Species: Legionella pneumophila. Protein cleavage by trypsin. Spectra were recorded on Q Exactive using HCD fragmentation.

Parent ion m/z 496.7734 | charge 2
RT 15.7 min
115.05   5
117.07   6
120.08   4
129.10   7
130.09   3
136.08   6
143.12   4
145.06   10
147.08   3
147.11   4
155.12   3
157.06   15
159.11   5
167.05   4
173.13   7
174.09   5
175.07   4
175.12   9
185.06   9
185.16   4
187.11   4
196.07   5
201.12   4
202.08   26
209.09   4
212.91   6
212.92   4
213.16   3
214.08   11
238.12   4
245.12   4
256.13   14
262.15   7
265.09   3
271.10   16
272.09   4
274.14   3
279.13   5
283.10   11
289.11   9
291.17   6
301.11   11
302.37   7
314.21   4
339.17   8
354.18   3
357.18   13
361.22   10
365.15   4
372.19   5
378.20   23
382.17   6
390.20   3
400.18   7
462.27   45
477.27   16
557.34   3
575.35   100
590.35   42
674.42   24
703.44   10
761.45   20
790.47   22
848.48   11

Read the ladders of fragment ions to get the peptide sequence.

The precursor ion (m/z 496.7734, charge 2+) has a neutral mass of 991.532 Da.

y ladder, read from the C-terminal end, beginning with water plus a proton (19.018):
y1 175.12: +156.10 = R
y2 262.15: +87.03 = S
y3 361.22: +99.07 = V
y4 462.27: +101.05 = T
y5 575.35: +113.08 = L/I
y6 674.42: +99.07 = V
y7 761.45: +87.03 = S
y8 848.48: +87.03 = S
Mass difference, last y ion to MH+: 144.06 = perhaps G + S (order unknown)

Combined: [144.06 Da]SSVLTVSR. These steps give only the mass of each gap. Any L could be I.

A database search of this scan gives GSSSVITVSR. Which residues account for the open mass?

GS accounts for the 144.06 gap (calc. 144.053).
Calculated mass 991.530 Da; observed 991.532 Da.

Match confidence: confident, 99%
Peak labels: 575.35: y5, 462.27: y4, 674.42: y6, 761.45: y7, 157.06: internal-SS-18, 256.13: internal-SSV-18, 301.11: b4-18, 848.48: y8, 214.08: b3-18, 145.06: b2, 361.22: y3, 175.12: y1, 400.18: b5-18, 262.15: y2, 173.13: internal-TV-28, 117.07: a2, 159.11: internal-SV-28, 201.12: internal-TV, 314.21: internal-VIT, 185.16: internal-VI-28, 175.07: internal-SS, 187.11: internal-SV, 245.12: y2-17, 557.34: y5-18, 274.14: internal-SSV, 213.16: internal-VI, 147.08: internal-SS-28